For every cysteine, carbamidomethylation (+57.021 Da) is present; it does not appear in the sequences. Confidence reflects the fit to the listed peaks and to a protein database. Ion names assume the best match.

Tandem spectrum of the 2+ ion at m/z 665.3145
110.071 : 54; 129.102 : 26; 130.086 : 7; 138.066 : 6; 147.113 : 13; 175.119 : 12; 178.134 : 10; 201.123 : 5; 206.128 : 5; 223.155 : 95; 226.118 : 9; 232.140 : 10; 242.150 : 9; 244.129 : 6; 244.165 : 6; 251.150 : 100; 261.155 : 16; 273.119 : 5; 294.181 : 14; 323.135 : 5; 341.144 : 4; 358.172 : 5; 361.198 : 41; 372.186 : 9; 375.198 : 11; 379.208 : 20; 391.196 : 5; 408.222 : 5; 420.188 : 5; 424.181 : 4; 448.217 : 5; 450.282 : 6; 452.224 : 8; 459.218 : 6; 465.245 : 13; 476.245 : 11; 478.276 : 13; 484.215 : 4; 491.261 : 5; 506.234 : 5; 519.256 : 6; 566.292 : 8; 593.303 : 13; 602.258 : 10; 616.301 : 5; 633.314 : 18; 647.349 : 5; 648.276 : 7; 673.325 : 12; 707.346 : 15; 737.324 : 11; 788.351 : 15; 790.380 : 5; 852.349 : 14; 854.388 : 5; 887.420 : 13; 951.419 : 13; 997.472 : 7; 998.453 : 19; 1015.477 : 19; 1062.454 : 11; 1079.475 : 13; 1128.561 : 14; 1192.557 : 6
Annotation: b2+ 251.15; a2+ 223.16; imm(H) 110.07; b3-H2O+ 361.20; y1-H2O+ 129.10; b3+ 379.21; y10-CH4SO+ 1015.48; prec-CH4SO++ 633.31; y2+ 261.16; y8-CH4SO+ 788.35; b7+ 707.35; y11-CH4SO+ 1128.56; y8+ 852.35; y10+ 1079.48; y9-CH4SO+ 887.42; b4+ 478.28; y9+ 951.42; b5+ 593.30; y1+ 147.11; y7-CH4SO+ 673.33; y7+ 737.32; y10-NH3+ 1062.45; y4+ 476.25; y3+ 375.20; int LQ 242.15; y1-NH3+ 130.09; y4-NH3+ 459.22; y2-NH3+ 244.13; a4+ 450.28; y11+ 1192.56; b8+ 854.39; y6-CH4SO+ 616.30; y3-NH3+ 358.17; b8-CH4SO+ 790.38
Ranking:
  HLQVDGGM(+15.99)TNNK, 99%
Chemical formula: C53H88N18O20S
Cleavages seen: 10 of 11
Species: Homo sapiens
Order not shown by the fragments: none

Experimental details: Taxon: Homo sapiens. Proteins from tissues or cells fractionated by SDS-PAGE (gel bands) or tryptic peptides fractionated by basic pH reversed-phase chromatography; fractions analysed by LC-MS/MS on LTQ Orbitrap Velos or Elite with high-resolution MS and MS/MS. Experimental condition: clinical group: histologically normal; time: adult; material: ovary; extract: SDS-PAGE gel protein fractionation; method: gel fractionation, LTQ Orbitrap Elite; fraction: 14. Digestion of the proteins employed trypsin. Fragmentation mode: HCD.